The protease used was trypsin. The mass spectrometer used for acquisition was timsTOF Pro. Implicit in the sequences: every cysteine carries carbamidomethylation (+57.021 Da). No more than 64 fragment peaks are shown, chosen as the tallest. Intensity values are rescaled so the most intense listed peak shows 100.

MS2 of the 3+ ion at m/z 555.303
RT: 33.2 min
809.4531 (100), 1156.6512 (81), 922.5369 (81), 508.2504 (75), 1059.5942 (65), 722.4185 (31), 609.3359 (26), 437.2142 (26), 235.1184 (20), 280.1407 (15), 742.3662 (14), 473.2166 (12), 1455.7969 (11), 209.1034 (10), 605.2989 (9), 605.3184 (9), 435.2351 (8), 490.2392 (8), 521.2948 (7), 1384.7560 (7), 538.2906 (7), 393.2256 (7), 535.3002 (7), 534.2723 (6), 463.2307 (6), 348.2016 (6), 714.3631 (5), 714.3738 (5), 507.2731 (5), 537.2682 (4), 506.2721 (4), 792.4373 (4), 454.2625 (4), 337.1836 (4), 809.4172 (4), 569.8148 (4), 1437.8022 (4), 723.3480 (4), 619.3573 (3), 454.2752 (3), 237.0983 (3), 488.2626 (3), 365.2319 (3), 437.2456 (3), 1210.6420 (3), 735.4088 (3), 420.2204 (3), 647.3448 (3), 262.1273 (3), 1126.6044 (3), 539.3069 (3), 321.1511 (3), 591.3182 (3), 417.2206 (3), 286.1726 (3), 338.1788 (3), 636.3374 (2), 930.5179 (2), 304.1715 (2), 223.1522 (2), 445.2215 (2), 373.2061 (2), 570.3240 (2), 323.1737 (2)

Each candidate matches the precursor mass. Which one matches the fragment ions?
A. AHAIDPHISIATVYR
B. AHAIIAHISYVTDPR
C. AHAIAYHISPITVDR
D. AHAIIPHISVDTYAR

The peptide is AHAIDPHISIATVYR (A). The b and y ions that match come to 19 for A, 6 for B, 6 for C and 6 for D.

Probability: 99%
Assigned peaks: y2 (338.1788); y3 (437.2456); y4 (538.2906); y5 (609.3359); y6 (722.4185); y7 (809.4531); y8 (922.5369); y9 (1059.5942); y10 (1156.6512); y11++ (636.3374); y12 (1384.7560); y13 (1455.7969); b2 (209.1034); b3 (280.1407); b4 (393.2256); b5 (508.2504); b6 (605.2989); b7 (742.3662); b11 (1126.6044); y2-NH3 (321.1511); y3-NH3 (420.2204); y5-H2O (591.3182); y7-NH3 (792.4373); y9-H2O++ (521.2948); y10-H2O++ (569.8148); y13-H2O (1437.8022); b3-H2O (262.1273); b5-H2O (490.2392); b12-H2O++ (605.3184); a4 (365.2319); internal PH (235.1184); internal PHI (348.2016); internal SIAT (373.2061); internal PHIS (435.2351); internal HAID (437.2142); internal IDPH (463.2307); internal PHISIA (619.3573)